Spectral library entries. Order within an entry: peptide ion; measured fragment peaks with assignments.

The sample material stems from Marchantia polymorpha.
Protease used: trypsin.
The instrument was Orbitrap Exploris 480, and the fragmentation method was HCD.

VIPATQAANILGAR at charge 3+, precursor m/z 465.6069
(135.225, 2);
(136.075, 6);
(141.102, 26) <internal PA-CO>;
(155.118, 3);
(158.092, 10) <y1-NH3>;
(169.097, 31) <internal PA>;
(171.112, 2) <internal LG>;
(173.092, 3) <internal AT>;
(173.128, 2);
(175.119, 21) <y1>;
(185.156, 1);
(185.165, 100) <a2>;
(185.608, 4);
(186.087, 3) <internal AN>;
(200.139, 9) <internal NI-CO>;
(201.208, 2);
(208.634, 2) <y4^2>;
(212.103, 2) <internal TQ-H2O>;
(213.159, 24) <b2>;
(216.598, 2);
(221.092, 3);
(226.119, 3);
(228.133, 5) <internal NI>;
(229.129, 4) <y2-NH3>;
(230.113, 8) <internal TQ>;
(232.645, 2);
(235.123, 4);
(246.155, 4) <y2>;
(252.134, 9) <internal PAT-H2O>;
(254.150, 3);
(260.080, 2);
(268.140, 4);
(269.161, 4);
(270.145, 18) <internal PAT>;
(270.642, 6);
(283.139, 2) <internal ATQ-H2O>;
(286.151, 6) <y3-NH3>;
(287.171, 5);
(296.676, 2);
(301.150, 5) <internal ATQ>;
(303.177, 70) <y3>;
(305.173, 3);
(311.173, 3);
(317.416, 2);
(327.663, 4);
(335.854, 2);
(354.177, 3);
(361.694, 4);
(370.209, 6) <internal AANI>;
(372.188, 3) <internal ATQA>;
(380.193, 8);
(398.202, 21) <internal PATQ>;
(399.235, 6) <y4-NH3>;
(413.047, 2);
(416.225, 4);
(416.261, 75) <y4>;
(440.236, 3);
(441.242, 4);
(448.257, 4);
(451.229, 5);
(452.214, 4);
(469.239, 25) <internal PATQA>;
(512.280, 2);
(529.344, 16) <y5>;
(539.330, 3);
(540.277, 15) <internal PATQAA>;
(574.815, 2);
(582.827, 4) <y12-H2O^2>;
(591.830, 3) <y12^2>;
(599.314, 2);
(626.363, 4) <y6-NH3>;
(636.312, 3);
(637.295, 8);
(643.387, 33) <y6>;
(654.318, 18);
(681.394, 2) <b7>;
(697.399, 5) <y7-NH3>;
(714.424, 31) <y7>;
(767.402, 7);
(768.419, 3);
(785.462, 33) <y8>;
(787.458, 3);
(896.494, 5) <y9-NH3>;
(913.522, 13) <y9>;
(1014.566, 24) <y10>;
(1024.568, 2);
(1067.585, 3) <y11-H2O>;
(1068.576, 4) <y11-NH3>;
(1085.606, 15) <y11>;
(1326.432, 3)
Chance of being right: 99%

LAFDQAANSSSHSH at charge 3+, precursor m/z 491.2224
(120.081, 100) <immonium F>;
(129.066, 4);
(129.102, 4);
(131.070, 5);
(133.061, 14);
(143.081, 4) <internal AA>;
(147.076, 2);
(149.081, 3);
(155.081, 4);
(156.076, 23) <y1>;
(157.133, 82) <a2>;
(172.108, 4) <internal QA-CO>;
(175.118, 4);
(183.076, 3);
(185.128, 43) <b2>;
(186.087, 3) <internal AN>;
(191.118, 22) <internal AF-CO>;
(200.103, 5) <internal QA>;
(202.082, 3) <internal NS>;
(216.098, 3) <internal DQ-CO>;
(217.097, 5);
(219.113, 11) <internal AF>;
(225.098, 15) <y2-H2O>;
(226.082, 3);
(227.066, 5);
(235.107, 10) <internal FD-CO>;
(243.108, 22) <y2>;
(244.092, 30) <internal DQ>;
(263.102, 18) <internal FD>;
(271.140, 3) <internal QAA>;
(277.619, 3) <y5^2>;
(280.092, 3);
(280.128, 6);
(294.119, 2);
(297.119, 3);
(298.102, 4);
(312.130, 7) <y6-H2O^2>;
(315.129, 18) <internal DQA>;
(321.135, 3) <y6^2>;
(334.139, 8) <internal AFD>;
(351.166, 3);
(362.156, 4) <y3-H2O>;
(369.139, 3);
(369.643, 4) <y7-NH3^2>;
(378.156, 5) <y7^2>;
(380.167, 13) <y3>;
(386.166, 3) <internal DQAA>;
(391.160, 18) <internal FDQ>;
(399.162, 9) <internal SSSH>;
(413.674, 3) <y8^2>;
(417.176, 4);
(447.224, 5) <b4>;
(449.192, 6) <y9^2>;
(459.768, 5);
(462.198, 9) <internal AFDQ>;
(464.251, 3);
(467.198, 15) <y4>;
(468.185, 2);
(486.193, 6);
(488.213, 3);
(495.199, 2);
(495.706, 4);
(496.199, 7);
(504.216, 9) <y10-H2O^2>;
(504.712, 9) <y10-NH3^2>;
(505.207, 4);
(513.204, 3);
(533.235, 5);
(536.222, 3) <y5-H2O>;
(539.266, 3);
(554.231, 21) <y5>;
(570.735, 4) <y11^2>;
(575.282, 5) <b5>;
(584.240, 4);
(600.237, 6);
(601.301, 2);
(605.241, 2);
(623.251, 7) <y6-H2O>;
(641.263, 28) <y6>;
(644.271, 3) <y12^2>;
(646.319, 3) <b6>;
(653.263, 3);
(667.323, 4);
(671.273, 6) <y13-NH3^2>;
(737.294, 7) <y7-H2O>;
(738.280, 10) <y7-NH3>;
(742.311, 5);
(755.305, 34) <y7>;
(796.364, 6);
(798.328, 3);
(808.331, 6) <y8-H2O>;
(809.317, 8) <y8-NH3>;
(826.342, 38) <y8>;
(853.348, 3);
(879.366, 6) <y9-H2O>;
(880.355, 7) <y9-NH3>;
(897.380, 28) <y9>;
(1008.414, 7) <y10-NH3>;
(1025.437, 3) <y10>;
(1140.465, 6) <y11>
Chance of being right: 99%